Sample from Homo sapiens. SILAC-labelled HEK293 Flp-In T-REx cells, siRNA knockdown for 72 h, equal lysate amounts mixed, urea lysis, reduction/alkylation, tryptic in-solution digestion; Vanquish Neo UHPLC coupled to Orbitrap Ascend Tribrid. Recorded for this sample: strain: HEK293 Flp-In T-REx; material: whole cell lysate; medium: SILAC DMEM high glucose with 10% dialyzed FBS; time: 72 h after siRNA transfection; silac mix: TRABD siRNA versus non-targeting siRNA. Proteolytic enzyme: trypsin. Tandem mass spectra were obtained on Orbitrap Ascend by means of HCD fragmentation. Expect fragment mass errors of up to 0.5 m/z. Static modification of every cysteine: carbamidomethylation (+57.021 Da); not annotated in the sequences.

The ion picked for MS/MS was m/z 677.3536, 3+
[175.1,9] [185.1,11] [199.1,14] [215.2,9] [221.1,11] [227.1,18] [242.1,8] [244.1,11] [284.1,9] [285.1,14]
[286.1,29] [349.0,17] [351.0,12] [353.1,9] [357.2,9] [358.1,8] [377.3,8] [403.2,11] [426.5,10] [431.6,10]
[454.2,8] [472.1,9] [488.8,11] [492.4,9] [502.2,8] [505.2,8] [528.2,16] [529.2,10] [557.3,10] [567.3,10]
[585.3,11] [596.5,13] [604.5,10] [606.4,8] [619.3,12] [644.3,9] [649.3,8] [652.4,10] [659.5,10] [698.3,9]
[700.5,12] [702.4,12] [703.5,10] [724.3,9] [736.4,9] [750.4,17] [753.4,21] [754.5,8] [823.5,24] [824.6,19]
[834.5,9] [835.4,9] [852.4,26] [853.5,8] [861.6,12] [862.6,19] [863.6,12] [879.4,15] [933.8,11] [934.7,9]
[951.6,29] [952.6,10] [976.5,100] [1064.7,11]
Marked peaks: y1 = 185.1, y2 = 286.1, y5 = 619.3, y6 = 750.4, y7 = 879.4, y8 = 976.5, y8 2+ = 488.8, y14 2+ = 823.5, b6 = 585.3, a6 = 557.3, y4 or b5 = 472.1, b6-H2O or b11-H2O 2+ = 567.3
Proposed sequence: AVITSLLDQIPEMFADTR[+10.0083]
Match confidence: high, 99%
Lower-ranked matches: none
Elemental formula: C83[13C]6H146N18[15N]4O29S
Mass error: -2.0 ppm
Bonds covered: 8 of 17
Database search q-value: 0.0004
Precursor neutral mass: 2029.039 Da